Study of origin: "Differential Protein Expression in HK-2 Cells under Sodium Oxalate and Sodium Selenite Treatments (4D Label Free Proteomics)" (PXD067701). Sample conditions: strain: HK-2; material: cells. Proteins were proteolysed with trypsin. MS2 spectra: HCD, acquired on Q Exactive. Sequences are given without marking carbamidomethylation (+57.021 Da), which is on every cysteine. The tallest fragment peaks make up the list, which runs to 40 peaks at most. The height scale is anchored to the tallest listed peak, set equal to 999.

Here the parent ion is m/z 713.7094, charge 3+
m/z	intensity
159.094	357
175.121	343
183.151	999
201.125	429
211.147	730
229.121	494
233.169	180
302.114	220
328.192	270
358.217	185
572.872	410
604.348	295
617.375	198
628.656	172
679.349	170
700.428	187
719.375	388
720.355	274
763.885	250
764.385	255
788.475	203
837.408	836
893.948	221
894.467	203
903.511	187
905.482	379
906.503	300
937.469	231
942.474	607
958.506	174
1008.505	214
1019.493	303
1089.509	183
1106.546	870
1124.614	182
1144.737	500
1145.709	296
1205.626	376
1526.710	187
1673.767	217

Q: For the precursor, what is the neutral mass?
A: 2138.106 Da, found by subtracting 1.00728 from the m/z and multiplying the difference by 3.

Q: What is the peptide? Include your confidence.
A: AALPIFSSFVSNWDEATKR (confidence 0.99)

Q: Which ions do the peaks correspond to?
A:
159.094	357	imm W
175.121	343	y1
183.151	999	?
201.125	429	?
211.147	730	?
229.121	494	?
233.169	180	?
302.114	220	?
328.192	270	?
358.217	185	internal PIF
572.872	410	?
604.348	295	y5
617.375	198	?
628.656	172	y16³⁺
679.349	170	internal PIFSSF
700.428	187	?
719.375	388	y6
720.355	274	y12²⁺
763.885	250	y13²⁺
764.385	255	y13²⁺ isotope
788.475	203	?
837.408	836	y14²⁺
893.948	221	y15²⁺
894.467	203	?
903.511	187	?
905.482	379	?
906.503	300	?
937.469	231	?
942.474	607	y16²⁺
958.506	174	?
1008.505	214	?
1019.493	303	y8
1089.509	183	y9-NH3
1106.546	870	y9
1124.614	182	?
1144.737	500	?
1145.709	296	?
1205.626	376	?
1526.710	187	y13
1673.767	217	?